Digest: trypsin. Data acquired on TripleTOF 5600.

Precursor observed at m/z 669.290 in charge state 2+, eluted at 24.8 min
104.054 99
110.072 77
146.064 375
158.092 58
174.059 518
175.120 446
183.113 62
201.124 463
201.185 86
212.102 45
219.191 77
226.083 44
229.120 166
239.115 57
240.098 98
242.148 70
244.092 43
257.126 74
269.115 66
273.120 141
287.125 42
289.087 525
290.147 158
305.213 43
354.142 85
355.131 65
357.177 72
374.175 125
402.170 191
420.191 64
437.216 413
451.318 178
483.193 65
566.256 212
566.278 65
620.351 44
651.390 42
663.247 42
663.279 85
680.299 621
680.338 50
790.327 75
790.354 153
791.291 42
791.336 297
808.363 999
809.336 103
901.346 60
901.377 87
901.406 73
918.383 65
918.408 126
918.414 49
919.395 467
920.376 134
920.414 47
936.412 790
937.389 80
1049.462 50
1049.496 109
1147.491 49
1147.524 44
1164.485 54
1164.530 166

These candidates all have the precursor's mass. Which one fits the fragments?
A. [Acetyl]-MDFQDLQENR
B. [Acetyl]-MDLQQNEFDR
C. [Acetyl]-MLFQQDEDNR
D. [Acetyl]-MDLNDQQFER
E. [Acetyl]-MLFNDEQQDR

Answer: B

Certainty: firm
Interpreted peaks: y6 at 808.363, y7 at 936.412, y5 at 680.299, b2 at 289.087, b1 at 174.059, y7-NH3 at 919.395, internal DL-CO at 201.124, y1 at 175.120, y3 at 437.216, a1 at 146.064, y6-NH3 at 791.336, y4 at 566.256, b3 at 402.170, internal DL at 229.120, y9 at 1164.530, y2 at 290.147, y6-H2O at 790.354, y2-NH3 at 273.120, y7-H2O at 918.408, a3 at 374.175, y8 at 1049.496, imm M at 104.054, b7 at 901.377, y5-NH3 at 663.279, internal QQ at 257.126, internal DLQ at 357.177, y3-NH3 at 420.191, y1-NH3 at 158.092, y9-NH3 at 1147.491, internal NE-H2O at 226.083, internal NE at 244.092